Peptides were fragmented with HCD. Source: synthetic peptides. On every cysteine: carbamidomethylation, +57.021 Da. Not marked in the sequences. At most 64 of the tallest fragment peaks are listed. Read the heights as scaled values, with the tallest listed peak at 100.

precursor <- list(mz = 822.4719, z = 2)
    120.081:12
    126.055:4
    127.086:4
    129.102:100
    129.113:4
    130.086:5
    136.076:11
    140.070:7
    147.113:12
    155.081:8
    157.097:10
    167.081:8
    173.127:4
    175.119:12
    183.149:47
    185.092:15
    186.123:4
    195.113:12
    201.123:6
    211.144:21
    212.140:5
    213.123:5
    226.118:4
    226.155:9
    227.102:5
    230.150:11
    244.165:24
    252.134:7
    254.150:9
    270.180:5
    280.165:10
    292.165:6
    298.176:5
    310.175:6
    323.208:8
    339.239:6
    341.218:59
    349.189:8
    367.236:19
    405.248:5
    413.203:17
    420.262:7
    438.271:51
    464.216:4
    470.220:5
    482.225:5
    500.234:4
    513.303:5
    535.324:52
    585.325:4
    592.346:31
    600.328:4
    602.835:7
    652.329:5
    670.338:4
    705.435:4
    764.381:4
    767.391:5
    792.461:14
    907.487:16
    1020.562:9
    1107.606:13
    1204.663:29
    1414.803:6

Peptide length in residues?
Number of residues: 16.

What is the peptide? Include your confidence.
TKPLPSIDSLGPPPPK, 0.99

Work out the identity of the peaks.
127.086 = GP-CO internal | 129.102 = y1-H2O | 130.086 = y1-NH3 | 147.113 = y1 | 155.081 = GP internal | 157.097 = PS-CO internal | 167.081 = PS-H2O internal | 173.127 = SI-CO internal | 183.149 = PL-CO internal | 185.092 = PS internal | 195.113 = PP internal | 201.123 = SI internal | 211.144 = PL internal | 212.140 = b2-H2O | 213.123 = b2-NH3 | 226.155 = y2-H2O | 230.150 = b2 | 244.165 = y2 | 252.134 = GPP internal | 280.165 = LPS-H2O internal | 292.165 = PPP internal | 298.176 = LPS internal | 310.175 = b3-NH3 | 323.208 = y3-H2O | 339.239 = KPL internal | 341.218 = y3 | 349.189 = GPPP internal | 413.203 = PSID internal | 420.262 = y4-H2O | 438.271 = y4 | 500.234 = PSIDS internal | 535.324 = y5 | 592.346 = y6 | 602.835 = y12^2 | 705.435 = y7 | 792.461 = y8 | 907.487 = y9 | 1020.562 = y10 | 1107.606 = y11 | 1204.663 = y12 | 1414.803 = y14

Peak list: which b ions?
b2.

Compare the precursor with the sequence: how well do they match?
By calculation the m/z is 822.4720, which means an error of -0.1 ppm.

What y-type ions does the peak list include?
y1, y2, y3, y4, y5, y6, y7, y8, y9, y10, y11, y12 and y14.

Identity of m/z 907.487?
The ion observed at m/z 907.487 is y9. It represents the last 9 residues (DSLGPPPPK), charge 1+.